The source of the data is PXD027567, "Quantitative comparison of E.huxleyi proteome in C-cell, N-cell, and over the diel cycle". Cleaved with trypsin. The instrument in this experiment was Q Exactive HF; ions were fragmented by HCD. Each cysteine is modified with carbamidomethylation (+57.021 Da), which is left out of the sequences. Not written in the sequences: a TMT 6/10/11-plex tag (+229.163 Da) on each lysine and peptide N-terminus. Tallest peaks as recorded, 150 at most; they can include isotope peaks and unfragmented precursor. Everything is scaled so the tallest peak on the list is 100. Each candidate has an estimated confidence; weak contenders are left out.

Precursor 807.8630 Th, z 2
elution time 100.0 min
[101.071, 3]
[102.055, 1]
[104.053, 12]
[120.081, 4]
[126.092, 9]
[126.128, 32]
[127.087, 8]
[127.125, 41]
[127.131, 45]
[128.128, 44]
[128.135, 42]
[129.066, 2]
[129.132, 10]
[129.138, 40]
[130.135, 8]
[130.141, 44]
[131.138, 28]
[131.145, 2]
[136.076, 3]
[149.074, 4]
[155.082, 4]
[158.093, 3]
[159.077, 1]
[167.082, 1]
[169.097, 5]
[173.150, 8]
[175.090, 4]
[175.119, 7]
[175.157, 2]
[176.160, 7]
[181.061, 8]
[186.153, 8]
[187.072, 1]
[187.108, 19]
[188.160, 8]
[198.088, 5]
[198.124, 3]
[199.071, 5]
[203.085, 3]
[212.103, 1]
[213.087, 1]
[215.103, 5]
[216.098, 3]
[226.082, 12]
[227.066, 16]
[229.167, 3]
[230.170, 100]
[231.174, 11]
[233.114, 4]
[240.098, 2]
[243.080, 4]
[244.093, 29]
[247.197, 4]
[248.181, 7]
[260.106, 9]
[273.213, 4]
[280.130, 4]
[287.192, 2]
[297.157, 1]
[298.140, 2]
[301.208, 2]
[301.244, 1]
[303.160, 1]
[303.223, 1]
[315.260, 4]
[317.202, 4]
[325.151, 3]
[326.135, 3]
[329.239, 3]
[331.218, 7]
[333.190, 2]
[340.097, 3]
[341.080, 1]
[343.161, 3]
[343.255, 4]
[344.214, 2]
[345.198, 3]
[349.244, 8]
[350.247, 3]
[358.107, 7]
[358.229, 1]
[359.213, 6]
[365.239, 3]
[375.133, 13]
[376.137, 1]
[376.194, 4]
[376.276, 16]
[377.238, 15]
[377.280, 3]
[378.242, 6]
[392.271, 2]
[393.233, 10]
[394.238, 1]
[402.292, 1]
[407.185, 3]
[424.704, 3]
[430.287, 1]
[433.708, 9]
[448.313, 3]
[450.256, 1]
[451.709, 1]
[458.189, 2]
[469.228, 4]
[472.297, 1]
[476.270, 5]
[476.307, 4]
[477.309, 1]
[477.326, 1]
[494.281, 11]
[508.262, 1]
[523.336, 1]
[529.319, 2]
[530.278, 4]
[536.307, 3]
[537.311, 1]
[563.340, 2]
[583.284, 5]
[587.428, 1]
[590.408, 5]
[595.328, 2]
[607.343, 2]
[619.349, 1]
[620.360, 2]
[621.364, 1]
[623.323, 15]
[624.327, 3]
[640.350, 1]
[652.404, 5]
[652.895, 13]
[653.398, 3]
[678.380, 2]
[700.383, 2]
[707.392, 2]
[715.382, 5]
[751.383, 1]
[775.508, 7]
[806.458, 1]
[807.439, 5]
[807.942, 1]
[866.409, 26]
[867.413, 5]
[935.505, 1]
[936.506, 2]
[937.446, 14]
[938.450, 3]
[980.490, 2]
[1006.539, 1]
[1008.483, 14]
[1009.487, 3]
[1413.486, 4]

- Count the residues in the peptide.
  A total of 12 residues.

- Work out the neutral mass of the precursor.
  Subtract 1.00728 from the m/z and multiply the result by 2: 1613.711 Da.

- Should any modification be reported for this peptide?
  Nope.

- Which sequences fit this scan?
    YTEQDAAMQDVD (99%)

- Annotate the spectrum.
  immonium Q (101.071), immonium E (102.055), immonium M (104.053), reporter (126.128), reporter (127.125), reporter (127.131), reporter (128.128), reporter (128.135), reporter (129.132), reporter (129.138), reporter (130.135), reporter (130.141), reporter (131.138), reporter (131.145), immonium Y (136.076), y2-18 (215.103), tag ion (230.170), tag ion M+1 (231.174), y2 (233.114), a1 (365.239), b1 (393.233), b1 M+1 (394.238), y4-18 (458.189), b2-18 (476.270), b2 (494.281), a3 (595.328), b3 (623.323), b3 M+1 (624.327), b4 (751.383), b5 (866.409), b5 M+1 (867.413), b6 (937.446), b6 M+1 (938.450), a7 (980.490), b7 (1008.483), b7 M+1 (1009.487)
Probably co-isolated: FVSGSVEAACK, 2+, precursor 806.94. Ions: y1 (376.276), b2 (476.307), y2 (536.307), b3 (563.340), y3 (607.343), b4 (620.360), y4 (678.380), b5 (707.392), b6 (806.458), b7 (935.505), b8 (1006.539)